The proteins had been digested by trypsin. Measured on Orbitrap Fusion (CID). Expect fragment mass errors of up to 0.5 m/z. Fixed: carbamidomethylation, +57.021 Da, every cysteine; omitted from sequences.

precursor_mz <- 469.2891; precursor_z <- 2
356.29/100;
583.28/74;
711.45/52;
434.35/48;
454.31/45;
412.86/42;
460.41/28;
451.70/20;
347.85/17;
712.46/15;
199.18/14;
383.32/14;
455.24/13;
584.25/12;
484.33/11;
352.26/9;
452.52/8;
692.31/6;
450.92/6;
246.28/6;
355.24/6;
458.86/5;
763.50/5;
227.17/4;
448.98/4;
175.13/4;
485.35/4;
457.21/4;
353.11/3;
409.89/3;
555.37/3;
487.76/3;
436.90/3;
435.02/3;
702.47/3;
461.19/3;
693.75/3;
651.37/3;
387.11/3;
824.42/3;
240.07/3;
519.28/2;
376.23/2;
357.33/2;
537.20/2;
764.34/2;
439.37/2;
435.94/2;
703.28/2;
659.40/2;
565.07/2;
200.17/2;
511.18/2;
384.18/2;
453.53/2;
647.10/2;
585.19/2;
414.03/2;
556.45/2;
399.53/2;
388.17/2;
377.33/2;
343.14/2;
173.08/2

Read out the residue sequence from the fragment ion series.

For the precursor at m/z 469.2891 in charge state 2+, the neutral mass is 936.564 Da.

The y ions, taken from the C-terminus, build up from water plus a proton (19.018):
y1 175.13: +156.11 = R
y2 246.28: +71.15 = A
y3 383.32: +137.04 = H
y4 454.31: +70.99 = A
y5 583.28: +128.97 = E
y6 711.45: +128.17 = K/Q
y7 824.42: +112.97 = L/I
MH+ minus the last y ion: 113.15 = L/I

b ions, from the N-terminus, starting at a proton (1.007):
b2 227.17: +226.16 = maybe E + P, or L/I + L/I; order not shown
b3 355.24: +128.07 = K/Q
b4 484.33: +129.09 = E
b5 555.37: +71.04 = A
b7 763.50: +208.13 = maybe A + H; order not shown
Beyond the last b ion, up to the whole peptide (MH+, less water): 156.06 = R

Assigned peptide LLKEAHAR, theoretical mass 936.550 Da. Caveat: nothing in these steps tells L from I or K from Q.

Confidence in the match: very high, 99%
Peak assignments: y6^2+ 356.29, y5 583.28, y6 711.45, y4 454.31, y7^2+ 412.86, parent-H2O^2+ 460.41, y6 13C 712.46, a2 199.18, y3 383.32, y4 13C 455.24, y5 13C 584.25, b4 484.33, y2 246.28, b3 355.24, b7 763.50, b2 227.17, y1 175.13, b4 13C 485.35, b5 555.37, y7 824.42, b7 13C 764.34, y3 13C 384.18